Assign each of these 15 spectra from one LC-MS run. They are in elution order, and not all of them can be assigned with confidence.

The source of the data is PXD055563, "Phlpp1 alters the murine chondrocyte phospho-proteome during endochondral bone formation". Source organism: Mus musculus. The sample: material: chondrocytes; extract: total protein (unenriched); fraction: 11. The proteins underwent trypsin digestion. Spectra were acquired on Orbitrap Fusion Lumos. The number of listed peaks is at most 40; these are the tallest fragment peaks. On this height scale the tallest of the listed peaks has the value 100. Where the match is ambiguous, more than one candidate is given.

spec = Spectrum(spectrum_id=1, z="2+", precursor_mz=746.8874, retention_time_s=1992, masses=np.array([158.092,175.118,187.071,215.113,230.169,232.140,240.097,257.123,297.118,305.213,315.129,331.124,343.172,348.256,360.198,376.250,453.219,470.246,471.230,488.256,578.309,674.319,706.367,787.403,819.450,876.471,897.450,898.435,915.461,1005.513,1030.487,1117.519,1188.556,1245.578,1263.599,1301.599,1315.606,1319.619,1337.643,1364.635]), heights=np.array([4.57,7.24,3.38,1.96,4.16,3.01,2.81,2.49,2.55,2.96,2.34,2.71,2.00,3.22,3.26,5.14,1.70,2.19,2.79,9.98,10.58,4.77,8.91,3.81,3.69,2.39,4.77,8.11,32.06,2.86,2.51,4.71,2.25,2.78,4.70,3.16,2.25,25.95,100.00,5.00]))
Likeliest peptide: [+304.2071]-ASDQLGEQQGR
ID confidence: 99%
Chemical formula: C54[13C]7H102N18[15N]2O23 | Cleavages seen: 10 of 10 | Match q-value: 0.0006
What each peak is:
| m/z | ion |
|---|---|
| 158.09 | y1-17 |
| 175.12 | y1 |
| 187.07 | GE internal |
| 215.11 | y2-17 |
| 232.14 | y2 |
| 257.12 | QQ internal |
| 297.12 | GEQ-18 internal |
| 305.21 | intact tag |
| 315.13 | GEQ internal |
| 331.12 | SDQ internal |
| 343.17 | y3-17 |
| 348.26 | a1 |
| 360.20 | y3 |
| 376.25 | b1 |
| 470.25 | y4-18 |
| 471.23 | y4-17 |
| 488.26 | y4 |
| 578.31 | b3 |
| 674.32 | y6 |
| 706.37 | b4 |
| 787.40 | y7 |
| 819.45 | b5 |
| 876.47 | b6 |
| 897.45 | y8-18 |
| 898.44 | y8-17 |
| 915.46 | y8 |
| 1005.51 | b7 |
| 1030.49 | y9 |
| 1117.52 | y10 |

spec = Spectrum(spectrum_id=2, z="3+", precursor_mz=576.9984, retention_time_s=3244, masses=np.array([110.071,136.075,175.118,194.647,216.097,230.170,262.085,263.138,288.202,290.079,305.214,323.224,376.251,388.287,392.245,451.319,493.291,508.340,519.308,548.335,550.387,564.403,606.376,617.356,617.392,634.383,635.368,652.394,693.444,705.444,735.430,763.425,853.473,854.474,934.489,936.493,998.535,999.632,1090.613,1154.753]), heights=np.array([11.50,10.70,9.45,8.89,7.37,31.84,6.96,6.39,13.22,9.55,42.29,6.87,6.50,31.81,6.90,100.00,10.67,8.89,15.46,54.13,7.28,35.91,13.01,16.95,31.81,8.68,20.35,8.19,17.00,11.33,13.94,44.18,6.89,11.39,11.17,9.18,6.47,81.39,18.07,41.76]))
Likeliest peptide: K[+304.2071]DSQIC[+57.0215]ELK[+304.2071]
ID confidence: 98%
Chemical formula: C62[13C]14H131N15[15N]4O23S | Cleavages seen: 7 of 8 | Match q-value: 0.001
What each peak is:
| m/z | ion |
|---|---|
| 305.21 | intact tag |
| 451.32 | y1 |
| 548.34 | b2 |
| 564.40 | y2 |
| 617.36 | b3-18 |
| 635.37 | b3 |
| 693.44 | y3 |
| 735.43 | a4 |
| 763.43 | b4 |
| 853.47 | y4 |

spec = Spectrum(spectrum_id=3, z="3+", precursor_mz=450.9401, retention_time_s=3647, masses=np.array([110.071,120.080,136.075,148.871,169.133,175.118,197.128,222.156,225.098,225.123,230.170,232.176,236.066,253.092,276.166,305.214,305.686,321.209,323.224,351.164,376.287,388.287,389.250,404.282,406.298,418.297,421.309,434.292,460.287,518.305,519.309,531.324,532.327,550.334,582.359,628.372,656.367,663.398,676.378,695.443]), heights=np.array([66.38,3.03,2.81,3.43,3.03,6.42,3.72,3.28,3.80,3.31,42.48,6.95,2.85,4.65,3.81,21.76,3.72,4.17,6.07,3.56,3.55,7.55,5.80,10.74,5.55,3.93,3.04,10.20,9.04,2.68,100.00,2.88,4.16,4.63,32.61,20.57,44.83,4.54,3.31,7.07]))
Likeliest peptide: no reliable match

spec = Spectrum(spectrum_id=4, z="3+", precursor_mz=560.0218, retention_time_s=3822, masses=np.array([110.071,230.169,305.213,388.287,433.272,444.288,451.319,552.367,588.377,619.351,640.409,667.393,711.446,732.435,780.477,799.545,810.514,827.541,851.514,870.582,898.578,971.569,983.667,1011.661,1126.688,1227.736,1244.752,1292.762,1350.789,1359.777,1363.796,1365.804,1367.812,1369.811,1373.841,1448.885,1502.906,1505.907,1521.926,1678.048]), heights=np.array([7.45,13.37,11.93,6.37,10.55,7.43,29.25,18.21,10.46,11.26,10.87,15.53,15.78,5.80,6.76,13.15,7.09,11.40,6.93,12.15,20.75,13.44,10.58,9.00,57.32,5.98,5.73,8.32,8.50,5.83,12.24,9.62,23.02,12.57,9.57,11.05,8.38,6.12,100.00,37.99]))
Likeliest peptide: [+304.2071]-RPVAVALDTK[+304.2071]
ID confidence: 99%
Chemical formula: C63[13C]14H134N16[15N]4O20 | Cleavages seen: 5 of 9 | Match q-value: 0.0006
What each peak is:
| m/z | ion |
|---|---|
| 305.21 | intact tag |
| 451.32 | y1 |
| 552.37 | y2 |
| 640.41 | b3-17 |
| 667.39 | y3 |
| 711.45 | b4-17 |
| 780.48 | y4 |
| 799.55 | a5 |
| 810.51 | b5-17 |
| 827.54 | b5 |
| 851.51 | y5 |
| 870.58 | a6 |
| 898.58 | b6 |
| 983.67 | a7 |
| 1011.66 | b7 |
| 1126.69 | b8 |
| 1227.74 | b9 |
| 1678.05 | precursor |

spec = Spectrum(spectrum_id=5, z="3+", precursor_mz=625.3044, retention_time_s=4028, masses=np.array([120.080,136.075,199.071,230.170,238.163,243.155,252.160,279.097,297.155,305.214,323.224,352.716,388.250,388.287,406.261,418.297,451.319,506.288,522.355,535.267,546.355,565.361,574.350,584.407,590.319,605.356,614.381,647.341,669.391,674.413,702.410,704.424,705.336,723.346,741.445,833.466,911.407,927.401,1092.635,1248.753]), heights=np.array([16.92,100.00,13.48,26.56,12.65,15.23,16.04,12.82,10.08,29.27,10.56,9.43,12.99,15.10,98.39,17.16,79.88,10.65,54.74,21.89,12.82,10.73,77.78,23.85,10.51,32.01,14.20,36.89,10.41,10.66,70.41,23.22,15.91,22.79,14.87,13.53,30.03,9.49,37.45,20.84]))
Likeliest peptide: [+304.2071]-DN[+0.9840]STMGYMM[+15.9949]AK[+304.2071]
ID confidence: 90%
Chemical formula: C66[13C]14H130N14[15N]4O26S3 | Cleavages seen: 6 of 10 | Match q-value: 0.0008
What each peak is:
| m/z | ion |
|---|---|
| 136.08 | Y immonium |
| 305.21 | intact tag |
| 451.32 | y1 |
| 522.36 | y2 |
| 535.27 | b2 |
| 669.39 | y3 |
| 705.34 | b4-18 |
| 723.35 | b4 |
| 911.41 | b6 |

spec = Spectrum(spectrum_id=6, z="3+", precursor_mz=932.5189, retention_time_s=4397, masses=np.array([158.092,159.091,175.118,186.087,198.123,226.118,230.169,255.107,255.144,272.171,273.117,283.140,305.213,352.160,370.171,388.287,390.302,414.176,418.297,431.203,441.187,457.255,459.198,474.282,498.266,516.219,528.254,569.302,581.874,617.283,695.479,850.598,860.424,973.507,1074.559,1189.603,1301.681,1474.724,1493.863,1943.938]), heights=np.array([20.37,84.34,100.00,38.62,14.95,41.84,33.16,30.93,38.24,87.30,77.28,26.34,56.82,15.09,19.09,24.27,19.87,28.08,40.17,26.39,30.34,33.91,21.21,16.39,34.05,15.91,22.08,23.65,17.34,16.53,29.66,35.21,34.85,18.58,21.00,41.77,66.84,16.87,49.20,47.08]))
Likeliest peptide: [+304.2071]-IK[+304.2071]PSQSAGDINTIYQAPEPR as its M+2 isotope
ID confidence: 99%
Chemical formula: C111[13C]14H203N29[15N]4O38 | Cleavages seen: 11 of 19 | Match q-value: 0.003
What each peak is:
| m/z | ion |
|---|---|
| 158.09 | y1-17 |
| 175.12 | y1 |
| 255.14 | y2-17 |
| 272.17 | y2 |
| 305.21 | intact tag |
| 390.30 | a1 |
| 418.30 | b1 |
| 498.27 | y4 |
| 569.30 | y5 |
| 581.87 | b5^2 |
| 850.60 | b2 |
| 860.42 | y7 |
| 973.51 | y8 |
| 1074.56 | y9 |
| 1301.68 | y11 |
| 1943.94 | y18 |

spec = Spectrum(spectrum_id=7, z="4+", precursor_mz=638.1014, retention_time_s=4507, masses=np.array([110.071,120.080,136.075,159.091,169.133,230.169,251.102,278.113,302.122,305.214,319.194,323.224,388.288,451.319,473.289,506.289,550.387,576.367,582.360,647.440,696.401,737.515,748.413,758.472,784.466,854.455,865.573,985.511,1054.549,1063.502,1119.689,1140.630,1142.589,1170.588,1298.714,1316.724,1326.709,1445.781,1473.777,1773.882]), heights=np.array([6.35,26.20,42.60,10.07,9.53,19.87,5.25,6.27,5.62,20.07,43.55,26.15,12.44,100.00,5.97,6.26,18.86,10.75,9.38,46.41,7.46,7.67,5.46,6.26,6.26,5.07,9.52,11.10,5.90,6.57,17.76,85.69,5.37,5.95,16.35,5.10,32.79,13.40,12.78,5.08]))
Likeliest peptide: [+304.2071]-K[+304.2071]QC[+57.0215]DWFQGDQPVK[+304.2071] as its M+1 isotope
ID confidence: 99%
Chemical formula: C96[13C]21H181N23[15N]6O31S | Cleavages seen: 9 of 12 | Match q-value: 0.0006
What each peak is:
| m/z | ion |
|---|---|
| 120.08 | F immonium |
| 159.09 | W immonium |
| 305.21 | intact tag |
| 451.32 | y1 |
| 550.39 | y2 |
| 647.44 | y3 |
| 737.52 | b1 |
| 758.47 | y4-17 |
| 865.57 | b2 |
| 1140.63 | b4 |
| 1298.71 | a5 |
| 1326.71 | b5 |
| 1445.78 | a6 |
| 1473.78 | b6 |
| 1773.88 | b9 |

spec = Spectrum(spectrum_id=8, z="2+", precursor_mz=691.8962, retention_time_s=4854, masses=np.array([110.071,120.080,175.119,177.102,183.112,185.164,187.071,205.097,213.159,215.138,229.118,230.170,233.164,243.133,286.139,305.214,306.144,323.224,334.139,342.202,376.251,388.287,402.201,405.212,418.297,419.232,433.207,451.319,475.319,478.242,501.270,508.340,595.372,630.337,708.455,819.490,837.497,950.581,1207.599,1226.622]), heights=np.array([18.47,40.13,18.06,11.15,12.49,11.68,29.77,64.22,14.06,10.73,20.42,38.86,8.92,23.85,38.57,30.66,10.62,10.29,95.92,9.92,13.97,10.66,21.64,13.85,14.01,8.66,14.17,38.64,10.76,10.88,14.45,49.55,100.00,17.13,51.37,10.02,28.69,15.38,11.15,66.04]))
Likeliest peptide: FGEVLEISGK[+304.2071]
ID confidence: 99%
Chemical formula: C57[13C]7H104N12[15N]2O19 | Cleavages seen: 8 of 9 | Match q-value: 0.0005
What each peak is:
| m/z | ion |
|---|---|
| 120.08 | F immonium |
| 177.10 | a2 |
| 185.16 | VL-28 internal |
| 187.07 | GE internal |
| 205.10 | b2 |
| 213.16 | VL internal |
| 215.14 | LE-28 internal |
| 229.12 | EV internal |
| 243.13 | LE internal |
| 286.14 | GEV internal |
| 305.21 | intact tag |
| 306.14 | a3 |
| 334.14 | b3 |
| 342.20 | EVL internal |
| 405.21 | a4 |
| 433.21 | b4 |
| 451.32 | y1 |
| 508.34 | y2 |
| 595.37 | y3 |
| 708.46 | y4 |
| 819.49 | y5-18 |
| 837.50 | y5 |
| 950.58 | y6 |

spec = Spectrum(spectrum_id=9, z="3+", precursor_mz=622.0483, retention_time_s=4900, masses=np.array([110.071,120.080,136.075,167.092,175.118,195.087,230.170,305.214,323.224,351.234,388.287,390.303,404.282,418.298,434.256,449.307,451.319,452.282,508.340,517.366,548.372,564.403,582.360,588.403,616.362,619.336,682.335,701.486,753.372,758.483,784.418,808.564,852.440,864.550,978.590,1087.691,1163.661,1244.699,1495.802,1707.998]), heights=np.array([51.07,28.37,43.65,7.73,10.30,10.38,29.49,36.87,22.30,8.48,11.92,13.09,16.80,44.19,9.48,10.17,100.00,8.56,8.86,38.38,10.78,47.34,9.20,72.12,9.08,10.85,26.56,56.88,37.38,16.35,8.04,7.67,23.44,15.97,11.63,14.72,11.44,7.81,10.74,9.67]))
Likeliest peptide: [+304.2071]-LVALYNQGHIK[+304.2071]
ID confidence: 99%
Chemical formula: C74[13C]14H144N18[15N]4O21 | Cleavages seen: 10 of 10 | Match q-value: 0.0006
What each peak is:
| m/z | ion |
|---|---|
| 110.07 | H immonium |
| 136.08 | Y immonium |
| 167.09 | GH-28 internal |
| 195.09 | GH internal |
| 305.21 | intact tag |
| 351.23 | y3^2 |
| 390.30 | a1 |
| 418.30 | b1 |
| 451.32 | y1 |
| 517.37 | b2 |
| 564.40 | y2 |
| 588.40 | b3 |
| 701.49 | b4 |
| 758.48 | y4 |
| 864.55 | b5 |
| 978.59 | b6 |

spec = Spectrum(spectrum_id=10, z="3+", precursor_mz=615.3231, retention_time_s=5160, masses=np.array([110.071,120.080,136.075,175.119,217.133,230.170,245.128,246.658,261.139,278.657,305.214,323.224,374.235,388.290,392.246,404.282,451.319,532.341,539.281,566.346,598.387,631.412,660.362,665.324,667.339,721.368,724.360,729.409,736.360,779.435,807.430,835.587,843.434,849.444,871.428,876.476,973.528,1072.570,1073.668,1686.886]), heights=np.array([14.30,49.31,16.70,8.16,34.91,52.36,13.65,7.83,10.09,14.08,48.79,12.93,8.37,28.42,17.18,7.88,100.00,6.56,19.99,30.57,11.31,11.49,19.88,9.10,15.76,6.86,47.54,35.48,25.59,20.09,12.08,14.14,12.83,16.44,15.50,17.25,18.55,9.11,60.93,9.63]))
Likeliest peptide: [+304.2071]-SM[+15.9949]QGFPFYDK[+304.2071]
ID confidence: 99%
Chemical formula: C73[13C]14H128N14[15N]4O23S | Cleavages seen: 9 of 9 | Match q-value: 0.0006
What each peak is:
| m/z | ion |
|---|---|
| 120.08 | F immonium |
| 136.08 | Y immonium |
| 217.13 | FP-28 internal |
| 245.13 | FP internal |
| 305.21 | intact tag |
| 392.25 | b1 |
| 451.32 | y1 |
| 539.28 | b2 |
| 566.35 | y2 |
| 660.36 | b4-64 |
| 667.34 | b3 |
| 724.36 | b4 |
| 729.41 | y3 |
| 807.43 | b5-64 |
| 843.43 | a5 |
| 871.43 | b5 |
| 876.48 | y4 |
| 973.53 | y5 |

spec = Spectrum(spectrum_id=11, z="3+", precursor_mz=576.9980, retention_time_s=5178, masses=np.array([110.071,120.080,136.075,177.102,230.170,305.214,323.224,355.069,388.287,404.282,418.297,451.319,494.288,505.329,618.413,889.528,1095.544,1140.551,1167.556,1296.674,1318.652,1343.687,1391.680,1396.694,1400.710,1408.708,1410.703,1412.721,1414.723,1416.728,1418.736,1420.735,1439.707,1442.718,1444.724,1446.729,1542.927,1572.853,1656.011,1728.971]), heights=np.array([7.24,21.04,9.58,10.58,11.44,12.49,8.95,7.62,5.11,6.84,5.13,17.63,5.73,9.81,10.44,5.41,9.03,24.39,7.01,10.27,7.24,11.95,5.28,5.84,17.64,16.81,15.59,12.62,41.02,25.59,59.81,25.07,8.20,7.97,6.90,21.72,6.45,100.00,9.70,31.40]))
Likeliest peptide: unidentified

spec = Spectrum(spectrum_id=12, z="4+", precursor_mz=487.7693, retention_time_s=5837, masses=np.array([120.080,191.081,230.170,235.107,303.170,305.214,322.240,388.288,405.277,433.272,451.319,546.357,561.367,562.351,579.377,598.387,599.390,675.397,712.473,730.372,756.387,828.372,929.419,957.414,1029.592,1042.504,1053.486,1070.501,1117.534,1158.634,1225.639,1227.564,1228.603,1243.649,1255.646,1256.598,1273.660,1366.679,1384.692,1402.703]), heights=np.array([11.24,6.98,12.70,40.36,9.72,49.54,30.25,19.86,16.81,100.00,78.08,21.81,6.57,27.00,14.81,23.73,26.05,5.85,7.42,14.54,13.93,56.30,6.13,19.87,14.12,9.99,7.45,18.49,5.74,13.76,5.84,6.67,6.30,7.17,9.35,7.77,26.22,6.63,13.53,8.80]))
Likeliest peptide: [+304.2071]-QLEDELVSLQK[+304.2071] + a calcium ion in place of two protons (+37.947 Da) (site open)
ID confidence: 90%
What each peak is:
| m/z | ion |
|---|---|
| 305.21 | intact tag |
| 405.28 | a1 |
| 433.27 | b1 |
| 451.32 | y1 |
| 546.36 | b2 |
| 561.37 | y2-18 |
| 562.35 | y2-17 |
| 579.38 | y2 |
| 675.40 | b3 |
| 929.42 | a5 |
| 957.41 | b5 |
| 1042.50 | a6 |
| 1070.50 | b6 |
| 1158.63 | y7 |
| 1228.60 | a8 |
| 1255.65 | y8-18 |
| 1256.60 | b8 |
| 1273.66 | y8 |
| 1384.69 | y9-18 |
| 1402.70 | y9 |

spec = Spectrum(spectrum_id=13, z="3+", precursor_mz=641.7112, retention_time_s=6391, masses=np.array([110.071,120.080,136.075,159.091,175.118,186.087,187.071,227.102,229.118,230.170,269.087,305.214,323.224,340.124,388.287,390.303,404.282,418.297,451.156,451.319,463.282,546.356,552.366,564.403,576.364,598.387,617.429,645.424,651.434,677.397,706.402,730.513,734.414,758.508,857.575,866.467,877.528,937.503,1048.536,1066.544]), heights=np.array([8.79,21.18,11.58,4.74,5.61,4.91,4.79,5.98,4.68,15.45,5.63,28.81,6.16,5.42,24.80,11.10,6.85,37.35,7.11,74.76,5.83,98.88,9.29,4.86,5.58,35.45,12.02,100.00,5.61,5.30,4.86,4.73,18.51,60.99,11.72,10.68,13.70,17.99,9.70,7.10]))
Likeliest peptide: [+304.2071]-IQVLVEADH[+15.9949]FK[+304.2071]
ID confidence: 75%
What each peak is:
| m/z | ion |
|---|---|
| 110.07 | H immonium |
| 120.08 | F immonium |
| 187.07 | AD internal |
| 229.12 | VE internal |
| 269.09 | DH[+15.9949] internal |
| 305.21 | intact tag |
| 340.12 | ADH[+15.9949] internal |
| 390.30 | a1 |
| 418.30 | b1 |
| 451.32 | y1 |
| 546.36 | b2 |
| 598.39 | y2 |
| 617.43 | a3 |
| 645.42 | b3 |
| 730.51 | a4 |
| 734.41 | y3-17 |
| 758.51 | b4 |
| 857.58 | b5 |
| 866.47 | y4 |
| 937.50 | y5 |
| 1048.54 | y6-18 |
| 1066.54 | y6 |

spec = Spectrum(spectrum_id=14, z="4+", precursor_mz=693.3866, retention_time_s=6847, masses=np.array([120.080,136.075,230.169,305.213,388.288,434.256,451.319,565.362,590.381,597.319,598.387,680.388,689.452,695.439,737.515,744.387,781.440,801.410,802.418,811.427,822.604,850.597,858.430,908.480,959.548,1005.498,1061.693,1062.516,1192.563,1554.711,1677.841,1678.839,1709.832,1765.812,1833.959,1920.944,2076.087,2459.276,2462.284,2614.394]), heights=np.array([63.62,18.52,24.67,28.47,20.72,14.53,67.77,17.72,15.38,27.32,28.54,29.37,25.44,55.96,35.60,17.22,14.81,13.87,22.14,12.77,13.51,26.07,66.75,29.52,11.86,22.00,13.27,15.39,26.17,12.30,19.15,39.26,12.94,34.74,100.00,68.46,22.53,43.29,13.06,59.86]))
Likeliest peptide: [+304.2071]-K[+304.2071]IPNPDFFEDLEPFK[+304.2071] with a sodium ion in place of a proton (+21.982 Da); the site is not settled
ID confidence: 90%
What each peak is:
| m/z | ion |
|---|---|
| 120.08 | F immonium |
| 305.21 | intact tag |
| 451.32 | y1 |
| 598.39 | y2 |
| 695.44 | y3 |
| 737.52 | b1 |
| 822.60 | a2 |
| 850.60 | b2 |
| 908.48 | b10-18^2 |
| 1061.69 | b4 |
| 1709.83 | y11 |
| 1833.96 | b10 |
| 2076.09 | b12 |

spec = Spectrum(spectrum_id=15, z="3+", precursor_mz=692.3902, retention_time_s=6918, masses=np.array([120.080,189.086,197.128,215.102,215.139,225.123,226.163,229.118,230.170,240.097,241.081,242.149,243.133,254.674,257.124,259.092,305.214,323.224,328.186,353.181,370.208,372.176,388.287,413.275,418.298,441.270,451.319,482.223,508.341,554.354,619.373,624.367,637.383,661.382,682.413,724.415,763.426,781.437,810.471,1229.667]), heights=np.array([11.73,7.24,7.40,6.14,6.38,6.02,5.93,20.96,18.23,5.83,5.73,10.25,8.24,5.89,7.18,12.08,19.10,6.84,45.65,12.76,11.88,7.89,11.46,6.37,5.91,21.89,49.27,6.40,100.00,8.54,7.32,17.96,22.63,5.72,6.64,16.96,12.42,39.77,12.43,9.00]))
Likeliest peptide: IDVLLQQIEELGSEGK[+304.2071]
ID confidence: 99%
Chemical formula: C85[13C]7H156N20[15N]2O31 | Cleavages seen: 11 of 15 | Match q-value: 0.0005
What each peak is:
| m/z | ion |
|---|---|
| 215.10 | DV internal |
| 215.14 | IE-28 internal |
| 225.12 | IE-18 internal |
| 226.16 | y1^2 |
| 229.12 | b2 |
| 241.08 | EE-18 internal |
| 242.15 | LQ internal |
| 243.13 | IE internal |
| 254.67 | y2^2 |
| 257.12 | QQ internal |
| 259.09 | EE internal |
| 305.21 | intact tag |
| 328.19 | b3 |
| 370.21 | LQQ internal |
| 372.18 | IEE internal |
| 413.28 | a4 |
| 441.27 | b4 |
| 451.32 | y1 |
| 508.34 | y2 |
| 554.35 | b5 |
| 619.37 | y3-18 |
| 637.38 | y3 |
| 682.41 | b6 |
| 724.42 | y4 |
| 763.43 | y5-18 |
| 781.44 | y5 |
| 810.47 | b7 |